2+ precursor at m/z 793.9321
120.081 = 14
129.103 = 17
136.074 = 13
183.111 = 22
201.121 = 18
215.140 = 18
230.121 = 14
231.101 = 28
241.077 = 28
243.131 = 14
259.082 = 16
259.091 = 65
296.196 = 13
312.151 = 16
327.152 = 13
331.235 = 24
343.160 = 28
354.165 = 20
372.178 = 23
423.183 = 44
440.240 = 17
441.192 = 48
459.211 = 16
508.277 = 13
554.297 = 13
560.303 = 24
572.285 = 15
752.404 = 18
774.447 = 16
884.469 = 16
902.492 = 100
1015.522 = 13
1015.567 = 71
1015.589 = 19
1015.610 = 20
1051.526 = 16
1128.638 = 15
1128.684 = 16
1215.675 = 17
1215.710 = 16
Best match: EEISILGATLNDLAK
How sure: 99%
Close rivals: -
PTMs: none; Chemical formula: C69H119N17O25; Precursor mass error: -4.2 ppm; Source protein: Testis-specific gene 10 protein (Tsga10, Q6NY15); Taxon: Mus musculus; Precursor neutral mass: 1585.850 Da; Order not shown by the fragments: G7-A8, T9-L10, N11-D12, L13-K15
Matched peaks: 902.492 = y9 | 259.091 = b2 | 441.192 = b4-H2O | 343.160 = int. LND | 241.077 = b2-H2O | 231.101 = a2 | 560.303 = y5 | 331.235 = y3 | 372.178 = b3 | 354.165 = b3-H2O | 1015.589 = y10 | 215.140 = int. TL | 201.121 = y2-NH3 | 129.103 = y1-H2O | 884.469 = y9-H2O | 774.447 = y7 | 459.211 = b4 | 1128.684 = y11 | 1215.710 = y12 | 572.285 = b5

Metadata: Sample origin: Mus musculus. Sample conditions: material: testis; genotype: PRSS37-EGFP knock-in heterozygous; extract: anti-GFP immunoprecipitation. Cleavage enzyme: trypsin. The instrument in this experiment was TripleTOF 5600.